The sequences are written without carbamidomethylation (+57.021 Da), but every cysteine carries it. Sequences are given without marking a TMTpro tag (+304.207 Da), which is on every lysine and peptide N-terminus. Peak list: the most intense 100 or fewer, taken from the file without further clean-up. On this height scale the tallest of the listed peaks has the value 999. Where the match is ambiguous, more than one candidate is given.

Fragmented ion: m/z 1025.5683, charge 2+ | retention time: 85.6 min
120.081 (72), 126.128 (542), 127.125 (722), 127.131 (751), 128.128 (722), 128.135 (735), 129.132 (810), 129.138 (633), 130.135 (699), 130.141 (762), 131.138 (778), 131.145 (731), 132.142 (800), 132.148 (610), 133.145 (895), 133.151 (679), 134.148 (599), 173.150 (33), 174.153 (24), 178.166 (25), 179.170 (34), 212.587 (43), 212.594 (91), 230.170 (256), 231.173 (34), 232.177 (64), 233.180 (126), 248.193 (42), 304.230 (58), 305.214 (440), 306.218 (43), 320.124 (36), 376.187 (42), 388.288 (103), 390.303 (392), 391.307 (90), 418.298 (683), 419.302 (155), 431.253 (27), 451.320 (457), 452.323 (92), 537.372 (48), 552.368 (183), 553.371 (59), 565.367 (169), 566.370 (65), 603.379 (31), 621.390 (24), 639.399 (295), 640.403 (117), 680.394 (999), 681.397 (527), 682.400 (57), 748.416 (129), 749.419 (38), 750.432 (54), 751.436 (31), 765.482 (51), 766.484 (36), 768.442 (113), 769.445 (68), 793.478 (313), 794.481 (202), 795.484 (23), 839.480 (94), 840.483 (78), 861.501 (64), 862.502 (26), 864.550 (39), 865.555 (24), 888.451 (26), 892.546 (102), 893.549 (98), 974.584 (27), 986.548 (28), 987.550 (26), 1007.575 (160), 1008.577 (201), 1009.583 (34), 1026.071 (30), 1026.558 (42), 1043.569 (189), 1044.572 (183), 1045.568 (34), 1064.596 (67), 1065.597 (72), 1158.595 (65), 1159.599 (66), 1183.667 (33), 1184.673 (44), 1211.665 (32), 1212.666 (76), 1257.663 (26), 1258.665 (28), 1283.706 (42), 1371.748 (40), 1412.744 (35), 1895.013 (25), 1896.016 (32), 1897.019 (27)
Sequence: LFDLVDGFAESTK - 99%
Mods: only the fixed ones; Formula: C82[13C]14H150N16[15N]4O28; Monoisotopic mass: 2049.1280 Da; Precursor error: -2.9 ppm; Backbone bonds with an ion: 12 of 12; Species: Rattus norvegicus
Identified fragments: 120.081 (F immonium); 126.128 (reporter); 127.125 (reporter); 127.131 (reporter); 128.128 (reporter); 128.135 (reporter); 129.132 (reporter); 129.138 (reporter); 130.135 (reporter); 130.141 (reporter); 131.138 (reporter); 131.145 (reporter); 132.142 (reporter); 132.148 (reporter); 133.145 (reporter); 133.151 (reporter); 134.148 (reporter); 305.214 (cleaved tag); 306.218 (cleaved tag isotope); 320.124 (int. DGF); 376.187 (int. FDL); 390.303 (a(1)); 391.307 (a(1) isotope); 418.298 (b(1)); 419.302 (b(1) isotope); 451.320 (y(1)); 452.323 (y(1) isotope); 537.372 (a(2)); 552.368 (y(2)); 553.371 (y(2) isotope); 565.367 (b(2)); 566.370 (b(2) isotope); 621.390 (y(3)-H2O); 639.399 (y(3)); 640.403 (y(3) isotope); 680.394 (b(3)); 681.397 (b(3) isotope); 682.400 (b(3) 2nd isotope); 750.432 (y(4)-H2O); 751.436 (y(4)-H2O isotope); 765.482 (a(4)); 766.484 (a(4) isotope); 768.442 (y(4)); 769.445 (y(4) isotope); 793.478 (b(4)); 794.481 (b(4) isotope); 795.484 (b(4) 2nd isotope); 839.480 (y(5)); 840.483 (y(5) isotope); 864.550 (a(5)); 865.555 (a(5) isotope); 892.546 (b(5)); 893.549 (b(5) isotope); 986.548 (y(6)); 987.550 (y(6) isotope); 1007.575 (b(6)); 1008.577 (b(6) isotope); 1009.583 (b(6) 2nd isotope); 1043.569 (y(7)); 1044.572 (y(7) isotope); 1045.568 (y(7) 2nd isotope); 1064.596 (b(7)); 1065.597 (b(7) isotope); 1158.595 (y(8)); 1159.599 (y(8) isotope); 1183.667 (a(8)); 1184.673 (a(8) isotope); 1211.665 (b(8)); 1257.663 (y(9)); 1258.665 (y(9) isotope)

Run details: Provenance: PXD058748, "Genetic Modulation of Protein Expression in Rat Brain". The sample was sourced from Rattus norvegicus. Sample details: material: whole brain. The protease here was trypsin. The mass spectrometer used was Orbitrap Fusion, with HCD as the fragmentation method.